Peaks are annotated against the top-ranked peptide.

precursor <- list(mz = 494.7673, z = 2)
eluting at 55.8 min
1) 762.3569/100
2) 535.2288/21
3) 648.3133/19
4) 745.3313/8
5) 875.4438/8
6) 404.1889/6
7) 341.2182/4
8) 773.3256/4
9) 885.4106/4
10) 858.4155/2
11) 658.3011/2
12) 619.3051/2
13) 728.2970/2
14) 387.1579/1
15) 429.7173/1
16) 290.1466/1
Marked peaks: y2 = 290.1466, y3 = 404.1889, y4 = 535.2288, y5 = 648.3133, y6 = 762.3569, y7 = 875.4438, b3 = 341.2182, y3-17 = 387.1579, y6-17 = 745.3313, y7-17 = 858.4155
Putative peptide: LINLMNDR
Confidence: 99%
Other candidates: -
Elemental formula: C41H73N13O13S
Error: +2.9 ppm
Intensity explained: 92%
Bond coverage: 6 of 7
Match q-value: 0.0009
Specificity: one end was not made by the enzyme
Order not shown by the fragments: D7-R8

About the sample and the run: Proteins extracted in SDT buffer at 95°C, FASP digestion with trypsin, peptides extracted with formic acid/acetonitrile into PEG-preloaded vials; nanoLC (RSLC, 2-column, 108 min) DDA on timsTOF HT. For digestion, trypsin was used. The instrument in this experiment was timsTOF HT.